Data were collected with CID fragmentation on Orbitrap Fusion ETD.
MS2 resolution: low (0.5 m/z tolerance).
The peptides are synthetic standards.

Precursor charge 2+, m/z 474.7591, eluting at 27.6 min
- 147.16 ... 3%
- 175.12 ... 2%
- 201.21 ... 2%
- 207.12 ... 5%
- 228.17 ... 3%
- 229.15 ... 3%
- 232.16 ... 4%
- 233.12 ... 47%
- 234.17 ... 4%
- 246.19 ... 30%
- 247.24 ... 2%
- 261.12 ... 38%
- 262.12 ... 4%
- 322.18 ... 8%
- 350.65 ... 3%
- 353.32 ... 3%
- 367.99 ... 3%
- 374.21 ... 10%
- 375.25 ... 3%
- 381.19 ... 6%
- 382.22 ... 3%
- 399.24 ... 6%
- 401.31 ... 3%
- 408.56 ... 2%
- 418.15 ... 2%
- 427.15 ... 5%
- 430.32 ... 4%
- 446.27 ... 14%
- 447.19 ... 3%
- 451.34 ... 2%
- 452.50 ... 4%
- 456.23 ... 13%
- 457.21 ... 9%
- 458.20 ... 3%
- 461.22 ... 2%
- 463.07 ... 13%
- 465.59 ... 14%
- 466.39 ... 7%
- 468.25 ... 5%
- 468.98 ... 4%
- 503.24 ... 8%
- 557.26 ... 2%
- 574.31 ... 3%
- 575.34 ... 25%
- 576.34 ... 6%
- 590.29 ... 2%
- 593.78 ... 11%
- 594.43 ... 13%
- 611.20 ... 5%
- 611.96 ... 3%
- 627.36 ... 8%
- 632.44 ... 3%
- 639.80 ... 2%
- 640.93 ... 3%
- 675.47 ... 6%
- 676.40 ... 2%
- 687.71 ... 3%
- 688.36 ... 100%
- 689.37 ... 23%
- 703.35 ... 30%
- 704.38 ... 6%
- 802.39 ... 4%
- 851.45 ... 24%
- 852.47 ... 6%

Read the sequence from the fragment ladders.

The precursor has m/z 474.7591 and charge 2+, which gives a neutral mass of 947.504 Da.

y ladder, read from the C-terminal end, beginning with water plus a proton (19.018):
y1 147.16: +128.14 = K/Q
y2 246.19: +99.03 = V
y3 375.25: +129.06 = E
y4 446.27: +71.02 = A
y5 575.34: +129.07 = E
y6 688.36: +113.02 = L/I
y7 851.45: +163.09 = Y
Interval from the last y ion to the full peptide (MH+): 97.06 = P

Start at 1.007 (a proton) and follow the b series from the N-terminus:
b2 261.12: +260.11 = a mass that would fit E + M, or F + L/I, or L/I + M(+15.99), or P + Y
b3 374.21: +113.09 = L/I
b4 503.24: +129.03 = E
b5 574.31: +71.07 = A
b6 703.35: +129.04 = E
b7 802.39: +99.04 = V
What remains between the final b ion and the whole peptide (MH+, less water)? 128.11 = K/Q

PYIEAEVK matches; calculated mass 947.496 Da. The masses do not tell L from I or K from Q, so that choice is not read from the ladders.

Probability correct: 99%
Peaks accounted for:
* 147.16 = y1+
* 228.17 = y2-H2O+
* 233.12 = a2+
* 246.19 = y2+
* 261.12 = b2+
* 374.21 = b3+
* 375.25 = y3+
* 446.27 = y4+
* 447.19 = y4+ M+1
* 465.59 = parent-H2O++
* 503.24 = b4+
* 574.31 = b5+
* 575.34 = y5+
* 576.34 = y5+ M+1
* 688.36 = y6+
* 689.37 = y6+ M+1
* 703.35 = b6+
* 704.38 = b6+ M+1
* 802.39 = b7+
* 851.45 = y7+
* 852.47 = y7+ M+1